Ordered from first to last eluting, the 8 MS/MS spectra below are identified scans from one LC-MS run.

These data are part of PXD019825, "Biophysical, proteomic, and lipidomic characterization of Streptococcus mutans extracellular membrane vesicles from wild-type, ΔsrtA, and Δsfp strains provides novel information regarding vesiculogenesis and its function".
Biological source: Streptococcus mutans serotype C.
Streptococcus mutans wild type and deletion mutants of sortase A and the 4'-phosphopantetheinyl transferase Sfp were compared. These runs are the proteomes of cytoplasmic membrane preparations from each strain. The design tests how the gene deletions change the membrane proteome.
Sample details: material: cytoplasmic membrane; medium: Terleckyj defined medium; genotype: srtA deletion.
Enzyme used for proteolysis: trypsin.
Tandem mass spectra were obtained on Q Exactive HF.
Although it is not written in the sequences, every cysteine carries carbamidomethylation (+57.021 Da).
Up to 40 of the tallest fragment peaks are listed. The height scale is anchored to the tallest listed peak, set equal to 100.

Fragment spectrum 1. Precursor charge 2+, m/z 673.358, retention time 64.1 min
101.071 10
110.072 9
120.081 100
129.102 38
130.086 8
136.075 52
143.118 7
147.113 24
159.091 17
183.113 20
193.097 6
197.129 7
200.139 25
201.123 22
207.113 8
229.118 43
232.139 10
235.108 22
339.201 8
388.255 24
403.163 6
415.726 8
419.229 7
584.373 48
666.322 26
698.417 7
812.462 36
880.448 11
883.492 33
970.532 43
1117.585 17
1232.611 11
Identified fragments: Imm-F at 120.081, y1-H2O+ at 129.102, y1-NH3+ at 130.086, y1+ at 147.113, PV internal at 197.129, a2+ at 201.123, FS-CO internal at 207.113, b2+ at 229.118, FS internal at 235.108, PVAA internal at 339.201, y4+ at 388.255, y6+ at 584.373, y7+ at 698.417, y8+ at 812.462, y9+ at 883.492, y10+ at 970.532, y11+ at 1117.585, y12+ at 1232.611
Call: IDFSANNPVAAVK
Reliability: 99%
Mods: none | Protein: NCS2 family permease (IGS65_005830, A0AAX1K1M6)

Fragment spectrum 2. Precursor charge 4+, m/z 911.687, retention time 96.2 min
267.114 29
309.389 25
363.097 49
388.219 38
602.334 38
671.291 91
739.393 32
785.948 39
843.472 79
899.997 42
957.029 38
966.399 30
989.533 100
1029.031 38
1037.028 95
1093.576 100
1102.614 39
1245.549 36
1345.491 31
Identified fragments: SCD internal at 363.097, y5+ at 602.334, b7-H2O+ at 671.291, y6+ at 739.393, y13++ at 785.948, y14++ at 843.472, y15++ at 899.997, y16++ at 957.029, b9-NH3+ at 966.399, y8+ at 989.533, y17++ at 1037.028, y18++ at 1093.576, y9+ at 1102.614, b12+ at 1345.491
Call: SGSDQTIYMSCDILCNIDLQQVIHLHNANKR
Reliability: 90%
Mods: only the fixed ones | Protein: Glucose-1-phosphate adenylyltransferase subunit GlgD (glgD, A0AAX1K3I5)

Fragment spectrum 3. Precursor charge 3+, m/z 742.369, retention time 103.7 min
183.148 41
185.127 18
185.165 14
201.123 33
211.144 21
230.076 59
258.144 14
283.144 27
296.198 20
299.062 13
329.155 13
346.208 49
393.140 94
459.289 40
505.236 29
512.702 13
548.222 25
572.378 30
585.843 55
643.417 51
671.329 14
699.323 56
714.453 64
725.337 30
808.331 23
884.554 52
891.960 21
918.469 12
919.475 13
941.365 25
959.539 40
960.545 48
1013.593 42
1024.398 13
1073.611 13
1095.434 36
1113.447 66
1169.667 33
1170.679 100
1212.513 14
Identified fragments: LA internal at 185.127, y2-NH3+ at 258.144, y3+ at 346.208, y4+ at 459.289, b10-H2O++ at 512.702, b11-H2O++ at 548.222, y5+ at 572.378, y6+ at 643.417, y7+ at 714.453, b8-H2O+ at 808.331, y9+ at 884.554, b9+ at 941.365, y10+ at 1013.593, b10-H2O+ at 1024.398, b11-H2O+ at 1095.434, b11+ at 1113.447, b12+ at 1212.513
Call: ESSNHGDVDTAVEGLAALIAQK
Reliability: 90%
Mods: none | Protein: DNA primase (dnaG, A0AAX1K651)

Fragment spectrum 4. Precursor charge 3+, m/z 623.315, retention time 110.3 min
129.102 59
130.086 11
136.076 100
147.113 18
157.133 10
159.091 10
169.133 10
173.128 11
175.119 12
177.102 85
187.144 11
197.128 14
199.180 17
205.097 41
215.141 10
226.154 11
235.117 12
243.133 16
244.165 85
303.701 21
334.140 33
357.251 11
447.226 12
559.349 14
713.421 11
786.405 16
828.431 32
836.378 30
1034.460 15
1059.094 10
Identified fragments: y1-H2O+ at 129.102, y1-NH3+ at 130.086, Imm-Y at 136.076, y1+ at 147.113, a2+ at 177.102, IT-CO internal at 187.144, IT-H2O internal at 197.128, b2+ at 205.097, IT internal at 215.141, y2-H2O+ at 226.154, EL internal at 243.133, y2+ at 244.165, b3+ at 334.140, y3+ at 357.251, b4+ at 447.226, y6+ at 713.421
Call: GFELITDYTDENLLPK
Reliability: 99%
Mods: none

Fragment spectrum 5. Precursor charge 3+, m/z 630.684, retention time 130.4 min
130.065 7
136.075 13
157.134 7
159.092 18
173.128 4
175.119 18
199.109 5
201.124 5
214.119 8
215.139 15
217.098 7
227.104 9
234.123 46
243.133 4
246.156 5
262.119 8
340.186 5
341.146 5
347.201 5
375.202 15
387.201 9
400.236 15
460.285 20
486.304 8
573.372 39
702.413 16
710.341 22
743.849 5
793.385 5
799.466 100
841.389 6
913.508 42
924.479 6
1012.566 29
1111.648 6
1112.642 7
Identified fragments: SL-CO internal at 173.128, y1+ at 175.119, PE-CO internal at 199.109, SL internal at 201.124, VN internal at 214.119, LT internal at 215.139, PE internal at 227.104, a2+ at 234.123, EL internal at 243.133, y2+ at 246.156, b2+ at 262.119, PEL internal at 340.186, NPE internal at 341.146, y3+ at 347.201, b3+ at 375.202, y7++ at 400.236, y4+ at 460.285, y5+ at 573.372, y6+ at 702.413, y7+ at 799.466, y8+ at 913.508, y9+ at 1012.566, y10+ at 1111.648, y10+ 13C at 1112.642
Call: NFLGFSLVVNPELLTAR
Reliability: 90%
Mods: none | Protein: Trk system potassium uptake protein TrkA (trkA, A0AAX1K2F9)

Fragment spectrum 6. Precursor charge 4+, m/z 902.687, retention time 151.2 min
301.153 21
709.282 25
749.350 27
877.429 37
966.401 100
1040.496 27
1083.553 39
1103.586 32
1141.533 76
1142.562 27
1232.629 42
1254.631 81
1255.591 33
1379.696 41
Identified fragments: b6+ at 709.282, y7+ at 749.350, y8+ at 877.429, b8+ at 966.401, y9+ at 1040.496, y20++ at 1083.553, y10+ at 1141.533, y11+ at 1254.631
Call: FGEM(+15.99)EVWALEAYGASNVLQEILTYKSDDVTGR
Reliability: 90%
Mods: oxidation on M4 | Protein: DNA-directed RNA polymerase subunit beta (rpoB, Q8DS46)

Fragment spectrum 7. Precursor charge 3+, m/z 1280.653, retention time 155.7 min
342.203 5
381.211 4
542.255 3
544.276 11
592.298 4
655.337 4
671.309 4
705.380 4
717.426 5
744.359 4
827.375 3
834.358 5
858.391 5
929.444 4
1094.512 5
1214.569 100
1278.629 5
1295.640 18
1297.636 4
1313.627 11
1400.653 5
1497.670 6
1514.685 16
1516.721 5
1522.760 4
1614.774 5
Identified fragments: y3+ at 381.211, PTSANA internal at 542.255, y4+ at 544.276, b6+ at 655.337, y6+ at 744.359, b8+ at 827.375, y7+ at 858.391, y8+ at 929.444, y11+ at 1214.569, b12-NH3+ at 1278.629, b12+ at 1295.640, y12+ at 1313.627, y13+ at 1400.653, y14-NH3+ at 1497.670, y14+ at 1514.685, b15+ at 1522.760
Call: AILDNQGDLQNIGGISYLVELVNSVPTSANAEYYAK
Reliability: 90%
Mods: none | Protein: Replicative DNA helicase (dnaB, A0AAX1K1S2)

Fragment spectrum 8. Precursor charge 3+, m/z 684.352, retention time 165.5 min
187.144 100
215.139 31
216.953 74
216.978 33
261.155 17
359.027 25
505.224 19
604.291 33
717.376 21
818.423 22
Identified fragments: a2+ at 187.144, b2+ at 215.139, y2+ at 261.155, y4+ at 505.224, y5+ at 604.291, y6+ at 717.376, y7+ at 818.423
Call: TIVQAIFEEAMTLVDENK
Reliability: 90%
Mods: none | Protein: Single-stranded-DNA-specific exonuclease RecJ (recJ, A0AAX1K3K9)